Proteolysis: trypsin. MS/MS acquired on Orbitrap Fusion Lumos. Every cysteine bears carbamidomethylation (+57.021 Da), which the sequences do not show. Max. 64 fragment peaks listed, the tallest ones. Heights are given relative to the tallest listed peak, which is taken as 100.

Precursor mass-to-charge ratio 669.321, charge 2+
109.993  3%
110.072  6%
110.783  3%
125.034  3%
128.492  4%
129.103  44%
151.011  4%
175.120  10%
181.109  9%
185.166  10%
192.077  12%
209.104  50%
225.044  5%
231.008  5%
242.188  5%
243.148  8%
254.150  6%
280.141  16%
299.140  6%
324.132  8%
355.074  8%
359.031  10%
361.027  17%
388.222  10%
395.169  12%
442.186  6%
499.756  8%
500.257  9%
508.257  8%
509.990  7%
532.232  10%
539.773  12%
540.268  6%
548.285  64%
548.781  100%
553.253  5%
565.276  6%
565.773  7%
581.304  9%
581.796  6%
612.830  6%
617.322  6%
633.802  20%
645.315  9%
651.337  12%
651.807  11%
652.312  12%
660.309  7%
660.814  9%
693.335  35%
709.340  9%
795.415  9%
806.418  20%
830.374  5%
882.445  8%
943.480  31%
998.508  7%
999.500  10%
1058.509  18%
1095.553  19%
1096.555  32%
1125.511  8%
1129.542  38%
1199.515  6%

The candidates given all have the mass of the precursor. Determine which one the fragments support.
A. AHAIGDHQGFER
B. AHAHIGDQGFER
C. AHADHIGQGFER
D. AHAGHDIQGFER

Option: C; peptide: AHADHIGQGFER. Ion types: b and y; matched: 9 for A, 9 for B, 14 for C and 9 for D.

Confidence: almost certain
Ion assignments:
175.12 y1
508.26 y4
693.34 y6
806.42 y7
943.48 y8
1058.51 y9
1129.54 y10
565.28 y10++
633.80 y11++
209.10 b2
280.14 b3
395.17 b4
532.23 b5
645.32 b6
181.11 a2
617.32 a6
660.81 precursor-NH3++
324.13 internal HAD
110.07 H immonium
565.77 y10++ iso1